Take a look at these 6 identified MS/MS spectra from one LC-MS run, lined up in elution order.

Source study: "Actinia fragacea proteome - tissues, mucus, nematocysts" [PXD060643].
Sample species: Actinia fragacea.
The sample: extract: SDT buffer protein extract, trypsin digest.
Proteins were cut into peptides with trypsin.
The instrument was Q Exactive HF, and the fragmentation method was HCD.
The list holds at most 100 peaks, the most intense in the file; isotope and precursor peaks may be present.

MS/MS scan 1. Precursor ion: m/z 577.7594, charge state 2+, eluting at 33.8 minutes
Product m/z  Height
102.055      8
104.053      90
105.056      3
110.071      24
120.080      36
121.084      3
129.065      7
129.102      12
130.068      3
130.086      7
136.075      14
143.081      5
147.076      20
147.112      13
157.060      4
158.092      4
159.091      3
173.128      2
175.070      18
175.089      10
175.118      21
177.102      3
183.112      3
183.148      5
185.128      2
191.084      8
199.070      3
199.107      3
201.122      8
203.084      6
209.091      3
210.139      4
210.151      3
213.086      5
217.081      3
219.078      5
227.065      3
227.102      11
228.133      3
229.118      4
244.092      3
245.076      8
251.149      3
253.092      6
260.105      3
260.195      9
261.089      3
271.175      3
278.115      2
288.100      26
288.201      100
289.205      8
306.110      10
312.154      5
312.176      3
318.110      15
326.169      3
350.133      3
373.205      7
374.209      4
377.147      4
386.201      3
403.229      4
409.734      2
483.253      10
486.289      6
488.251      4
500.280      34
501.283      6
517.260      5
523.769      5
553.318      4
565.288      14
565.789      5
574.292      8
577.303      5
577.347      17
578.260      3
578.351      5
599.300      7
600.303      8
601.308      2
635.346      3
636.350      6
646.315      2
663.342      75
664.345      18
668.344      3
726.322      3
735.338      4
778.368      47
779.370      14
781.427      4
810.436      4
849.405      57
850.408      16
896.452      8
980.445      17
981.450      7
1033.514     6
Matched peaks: y2 = 288.201; M immonium = 104.053; y5 = 663.342; y7 = 849.405; y6 = 778.368; y4 = 500.280; b3-H2O = 288.100; y1 = 175.118; a2 = 147.076; b2 = 175.070; y5 isotope = 664.345; y8 = 980.445; y7 isotope = 850.408; int(MAD) = 318.110; y6 isotope = 779.370; Y immonium = 136.075; y4-NH3 = 483.253; int(MA-CO) = 175.089; b3 = 306.110; int(DL-CO) = 201.122; int(SM-CO) = 191.084; y2 isotope = 289.205; y8 isotope = 981.450; int(MA) = 203.084; y4 isotope = 501.283; int(SM) = 219.078; int(PD) = 213.086; b2-H2O = 157.060; int(DL) = 229.118; b4 = 377.147; y3 = 403.229; y1-NH3 = 158.092; int(ADY) = 350.133; y2-NH3 = 271.175; M immonium isotope = 105.056; int(PDL) = 326.169; y3-NH3 = 386.201; y5-NH3 = 646.315; a3 = 278.115
What it could be: {"SSMADYPDLR": 0.99}
Calculated monoisotopic mass: 1153.5074 Da

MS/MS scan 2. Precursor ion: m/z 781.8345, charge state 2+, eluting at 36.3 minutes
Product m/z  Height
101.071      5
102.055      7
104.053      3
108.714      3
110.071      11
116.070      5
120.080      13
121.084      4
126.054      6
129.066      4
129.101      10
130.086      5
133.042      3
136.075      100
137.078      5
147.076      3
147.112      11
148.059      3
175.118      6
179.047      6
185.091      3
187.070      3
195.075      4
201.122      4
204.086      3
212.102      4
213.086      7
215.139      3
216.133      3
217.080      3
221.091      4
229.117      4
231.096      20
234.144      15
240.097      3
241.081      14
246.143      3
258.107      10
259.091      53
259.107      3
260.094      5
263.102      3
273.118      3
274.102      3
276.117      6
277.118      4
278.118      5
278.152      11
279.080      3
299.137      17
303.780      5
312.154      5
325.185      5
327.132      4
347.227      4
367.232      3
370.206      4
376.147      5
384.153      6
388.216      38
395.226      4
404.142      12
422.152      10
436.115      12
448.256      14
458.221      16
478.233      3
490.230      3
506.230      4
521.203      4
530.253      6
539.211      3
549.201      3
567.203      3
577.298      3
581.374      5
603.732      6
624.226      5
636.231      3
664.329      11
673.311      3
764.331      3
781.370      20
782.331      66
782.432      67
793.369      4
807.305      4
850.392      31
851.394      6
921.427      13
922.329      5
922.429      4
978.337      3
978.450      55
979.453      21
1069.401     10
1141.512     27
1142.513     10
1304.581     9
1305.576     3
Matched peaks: Y immonium = 136.075; y10 = 978.450; b2 = 259.091; y8 = 850.392; y11 = 1141.512; y10 isotope = 979.453; a2 = 231.096; int(YY-CO) = 299.137; y4 = 448.256; b2-H2O = 241.081; y9 = 921.427; b3-H2O = 404.142; y6 = 664.329; y1 = 147.112; y2 = 278.152; y11 isotope = 1142.513; y1-H2O = 129.101; b3 = 422.152; int(AGE) = 258.107; y12 = 1304.581; a1 = 102.055; y8 isotope = 851.394; int(YYG) = 384.153; b2 isotope = 260.094; int(GA-CO) = 101.071; b5-H2O = 624.226; Y immonium isotope = 137.078; y1-NH3 = 130.086; int(YG) = 221.091; y7 = 793.369; y9 isotope = 922.429; int(GA) = 129.066; int(YY) = 327.132; b4-H2O = 567.203; y12 isotope = 1305.576; int(GE) = 187.070; int(GES) = 274.102; int(AGE-H2O) = 240.097; y5 = 577.298; int(AGE) isotope = 259.107; M immonium = 104.053; int(ES) = 217.080
What it could be: {"EEYYGAGESEGIMK": 0.99}
Calculated monoisotopic mass: 1561.6606 Da

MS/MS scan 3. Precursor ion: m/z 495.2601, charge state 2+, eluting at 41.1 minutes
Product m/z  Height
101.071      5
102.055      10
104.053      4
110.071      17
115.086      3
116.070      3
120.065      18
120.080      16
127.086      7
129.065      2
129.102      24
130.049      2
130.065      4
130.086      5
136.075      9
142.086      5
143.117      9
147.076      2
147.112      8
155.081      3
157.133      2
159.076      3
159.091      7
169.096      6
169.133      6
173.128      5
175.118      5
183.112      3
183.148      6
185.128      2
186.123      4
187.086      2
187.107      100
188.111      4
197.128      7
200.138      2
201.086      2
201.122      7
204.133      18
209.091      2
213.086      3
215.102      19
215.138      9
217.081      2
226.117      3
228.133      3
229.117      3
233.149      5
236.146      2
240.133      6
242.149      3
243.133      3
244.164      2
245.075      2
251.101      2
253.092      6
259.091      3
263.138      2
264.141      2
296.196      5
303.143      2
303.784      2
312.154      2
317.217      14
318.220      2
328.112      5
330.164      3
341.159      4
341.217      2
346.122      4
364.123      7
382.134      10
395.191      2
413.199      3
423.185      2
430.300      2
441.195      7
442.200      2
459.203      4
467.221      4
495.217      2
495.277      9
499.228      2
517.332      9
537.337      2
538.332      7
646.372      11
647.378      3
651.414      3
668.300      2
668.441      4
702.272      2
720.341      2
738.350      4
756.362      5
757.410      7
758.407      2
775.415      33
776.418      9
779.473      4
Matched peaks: a2 = 187.107; y7 = 775.415; y1-H2O = 129.102; b2 = 215.102; y2 = 204.133; y3 = 317.217; y6 = 646.372; E immonium = 102.055; y5 = 517.332; y7 isotope = 776.418; y1 = 147.112; y7-H2O = 757.410; y1-NH3 = 130.086; int(EES-H2O) = 328.112; y2-H2O = 186.123; int(EESL) = 459.203; int(EES) = 346.122; a2 isotope = 188.111; y6 isotope = 647.378; int(ESL) = 330.164; y4 = 430.300; y3 isotope = 318.220; int(ESL-H2O) = 312.154
What it could be: {"DVEESLLGK": 0.99}
Calculated monoisotopic mass: 988.5077 Da

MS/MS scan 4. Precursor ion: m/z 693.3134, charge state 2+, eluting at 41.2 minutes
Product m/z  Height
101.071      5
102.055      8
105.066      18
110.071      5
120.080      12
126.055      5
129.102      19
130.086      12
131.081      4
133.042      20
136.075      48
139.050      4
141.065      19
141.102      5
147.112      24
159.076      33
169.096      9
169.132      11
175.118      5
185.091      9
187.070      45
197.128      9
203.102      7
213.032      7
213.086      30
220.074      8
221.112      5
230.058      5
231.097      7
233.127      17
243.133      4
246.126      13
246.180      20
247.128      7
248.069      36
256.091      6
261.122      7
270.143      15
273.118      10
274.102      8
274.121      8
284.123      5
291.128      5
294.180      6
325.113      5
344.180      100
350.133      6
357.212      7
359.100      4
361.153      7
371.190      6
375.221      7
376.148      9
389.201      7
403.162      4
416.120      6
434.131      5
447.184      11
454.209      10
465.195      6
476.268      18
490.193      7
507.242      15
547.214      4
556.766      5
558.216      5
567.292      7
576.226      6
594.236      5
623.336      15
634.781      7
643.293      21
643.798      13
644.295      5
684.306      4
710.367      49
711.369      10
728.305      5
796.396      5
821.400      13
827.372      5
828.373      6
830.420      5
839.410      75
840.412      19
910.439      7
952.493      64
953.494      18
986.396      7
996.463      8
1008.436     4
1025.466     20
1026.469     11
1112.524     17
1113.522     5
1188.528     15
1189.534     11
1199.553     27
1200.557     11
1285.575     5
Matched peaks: y7 = 839.410; y8 = 952.493; y6 = 710.367; b2 = 187.070; a2 = 159.076; y10 = 1199.553; y1 = 147.112; C(cam) immonium = 133.042; y2 = 246.180; y7 isotope = 840.412; y1-H2O = 129.102; y8 isotope = 953.494; y4 = 476.268; y9 = 1112.524; y5 = 623.336; y7-H2O = 821.400; y1-NH3 = 130.086; F immonium = 120.080; y10 isotope = 1200.557; y6 isotope = 711.369; b3 = 274.102; E immonium = 102.055; int(SC(+57.02)L) = 361.153; y3 = 375.221; int(ESC(+57.02)L) = 490.193; y3-H2O = 357.212; b3-H2O = 256.091; int(ESFT) = 465.195; b4-H2O = 416.120; y9 isotope = 1113.522; b4 = 434.131; y9++ = 556.766; int(C(+57.02)LE) = 403.162; p-H2O++ = 684.306; b5 = 547.214
What it could be: {"GESC(+57.02)LESFTEVK": 0.99}
Calculated monoisotopic mass: 1384.6180 Da

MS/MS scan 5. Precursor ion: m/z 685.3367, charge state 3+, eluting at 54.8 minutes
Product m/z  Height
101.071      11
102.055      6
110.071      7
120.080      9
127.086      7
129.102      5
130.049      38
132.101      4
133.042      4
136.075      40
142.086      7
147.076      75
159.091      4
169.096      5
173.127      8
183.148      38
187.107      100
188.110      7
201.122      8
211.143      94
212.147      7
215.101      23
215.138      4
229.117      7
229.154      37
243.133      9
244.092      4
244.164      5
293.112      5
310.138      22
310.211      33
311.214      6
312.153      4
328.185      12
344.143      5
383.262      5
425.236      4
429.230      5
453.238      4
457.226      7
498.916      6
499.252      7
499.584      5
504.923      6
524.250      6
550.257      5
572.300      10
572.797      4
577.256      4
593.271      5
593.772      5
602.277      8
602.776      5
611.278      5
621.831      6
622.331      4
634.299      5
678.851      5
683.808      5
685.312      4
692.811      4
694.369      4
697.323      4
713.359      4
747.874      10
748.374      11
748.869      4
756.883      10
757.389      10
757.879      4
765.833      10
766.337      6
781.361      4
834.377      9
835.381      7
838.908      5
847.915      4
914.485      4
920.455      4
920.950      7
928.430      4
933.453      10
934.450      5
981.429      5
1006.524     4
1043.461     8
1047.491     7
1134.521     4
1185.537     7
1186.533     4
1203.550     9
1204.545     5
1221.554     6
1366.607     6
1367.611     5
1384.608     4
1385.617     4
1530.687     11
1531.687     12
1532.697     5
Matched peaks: a2 = 187.107; y1 = 147.076; Y immonium = 136.075; y1-NH3 = 130.049; int(VPL) = 310.211; b2 = 215.101; y2 = 310.138; y13 isotope = 1531.687; Q immonium = 101.071; y13 = 1530.687; F immonium = 120.080; y7 = 834.377; H immonium = 110.071; y7 isotope = 835.381; y16++ isotope = 920.950; a2 isotope = 188.110; int(VPL) isotope = 311.214; int(PTDHV) = 550.257; y13 2nd isotope = 1532.697; y2-NH3 = 293.112; y8 = 981.429; int(PTDHVF) = 697.323; y16++ = 920.455; b3 = 312.153; b4 = 425.236
What it could be: {"DVPLVPTDHVFHVNSSYQ": 0.99}
Calculated monoisotopic mass: 2052.9905 Da

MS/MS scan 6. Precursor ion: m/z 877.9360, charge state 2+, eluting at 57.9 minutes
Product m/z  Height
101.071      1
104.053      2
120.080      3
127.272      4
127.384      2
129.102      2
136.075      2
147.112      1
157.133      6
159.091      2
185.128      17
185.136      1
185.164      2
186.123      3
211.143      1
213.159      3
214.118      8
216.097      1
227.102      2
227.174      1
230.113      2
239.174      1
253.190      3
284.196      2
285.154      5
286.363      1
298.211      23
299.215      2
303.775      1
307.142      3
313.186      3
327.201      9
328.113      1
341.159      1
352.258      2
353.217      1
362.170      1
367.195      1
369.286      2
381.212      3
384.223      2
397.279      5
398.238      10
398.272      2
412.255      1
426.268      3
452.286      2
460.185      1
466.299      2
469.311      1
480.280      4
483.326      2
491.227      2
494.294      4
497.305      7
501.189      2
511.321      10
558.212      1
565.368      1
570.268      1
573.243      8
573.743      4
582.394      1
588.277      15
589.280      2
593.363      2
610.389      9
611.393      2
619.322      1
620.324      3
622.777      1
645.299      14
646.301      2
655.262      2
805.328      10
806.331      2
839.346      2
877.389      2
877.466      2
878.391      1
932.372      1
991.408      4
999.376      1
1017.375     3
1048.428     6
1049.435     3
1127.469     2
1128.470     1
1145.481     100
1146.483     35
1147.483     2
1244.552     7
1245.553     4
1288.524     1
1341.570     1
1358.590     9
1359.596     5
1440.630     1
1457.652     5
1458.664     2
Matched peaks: y10 = 1145.481; y10 isotope = 1146.483; b3 = 298.211; b2 = 185.128; y5 = 588.277; y6 = 645.299; b5 = 511.321; y7 = 805.328; y12 = 1358.590; int(IVN) = 327.201; b6 = 610.389; int(VN) = 214.118; y10++ = 573.243; y11 = 1244.552; a2 = 157.133; y9 = 1048.428; b4 = 397.279; y13 = 1457.652; y12 isotope = 1359.596; y10++ isotope = 573.743; b5-NH3 = 494.294; y11 isotope = 1245.553; y8 = 991.408; int(VNV) = 313.186; int(IV) = 213.159; int(IVNV) = 426.268; y2 = 307.142; y9 isotope = 1049.435; int(VN-CO) = 186.123; y10-H2O = 1127.469; y4 = 491.227; y13 isotope = 1458.664; int(IV-CO) = 185.164; b6-NH3 = 593.363; y7 isotope = 806.331; y10 2nd isotope = 1147.483; y6 isotope = 646.301; y1-H2O = 129.102; b3 isotope = 299.215; a4 = 369.286; y5 isotope = 589.280; int(PGWC(+57.02)GP) = 655.262; b6 isotope = 611.393; int(PGWC(+57.02)) = 501.189; W immonium = 159.091; a5 = 483.326; y5-H2O = 570.268; y12-NH3 = 1341.570; y1 = 147.112; y11++ = 622.777; y13-NH3 = 1440.630; y10-H2O isotope = 1128.470; int(PGW) = 341.159; int(PGWC(+57.02)G) = 558.212; int(II) = 227.174; a6 = 582.394
What it could be: {"AIIVNVPGWC(+57.02)GPPSC(+57.02)K": 0.99}
Calculated monoisotopic mass: 1753.8644 Da